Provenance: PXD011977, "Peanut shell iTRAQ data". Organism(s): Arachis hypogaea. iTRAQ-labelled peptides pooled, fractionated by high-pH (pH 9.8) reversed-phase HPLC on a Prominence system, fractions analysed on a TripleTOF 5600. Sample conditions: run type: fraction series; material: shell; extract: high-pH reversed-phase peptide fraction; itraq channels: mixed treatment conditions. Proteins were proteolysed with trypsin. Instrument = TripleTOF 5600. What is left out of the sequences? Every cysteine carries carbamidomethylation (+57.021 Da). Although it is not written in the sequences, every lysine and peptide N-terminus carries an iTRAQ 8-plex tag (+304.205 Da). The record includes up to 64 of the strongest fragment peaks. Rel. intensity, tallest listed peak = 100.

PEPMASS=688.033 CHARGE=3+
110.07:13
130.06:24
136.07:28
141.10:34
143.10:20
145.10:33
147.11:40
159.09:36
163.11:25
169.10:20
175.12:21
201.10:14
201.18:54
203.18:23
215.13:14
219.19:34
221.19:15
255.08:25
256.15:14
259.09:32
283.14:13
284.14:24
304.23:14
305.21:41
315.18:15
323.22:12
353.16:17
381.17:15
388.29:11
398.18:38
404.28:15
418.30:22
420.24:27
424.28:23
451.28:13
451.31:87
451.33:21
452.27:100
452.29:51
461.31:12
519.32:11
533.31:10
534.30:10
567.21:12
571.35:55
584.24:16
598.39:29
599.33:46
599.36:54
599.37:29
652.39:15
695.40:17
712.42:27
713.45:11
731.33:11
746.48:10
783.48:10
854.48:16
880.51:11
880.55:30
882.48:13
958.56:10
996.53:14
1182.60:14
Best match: FFPWNADPANFK
Match probability: 99%
Alternative assignments: none in contention
Modified residues: only the fixed ones
Matched intensity: 35%
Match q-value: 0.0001
Labelled peaks: 451.31 y1, 598.39 y2, 712.42 y3, 880.51 y5, 452.27 b1, 599.36 b2, 882.48 b4, 996.53 b5, 1182.60 b7, 695.40 y3-NH3, 424.28 a1, 571.35 a2, 854.48 a4, 398.18 int PWN, 584.24 int PWNAD, 159.09 imm(W)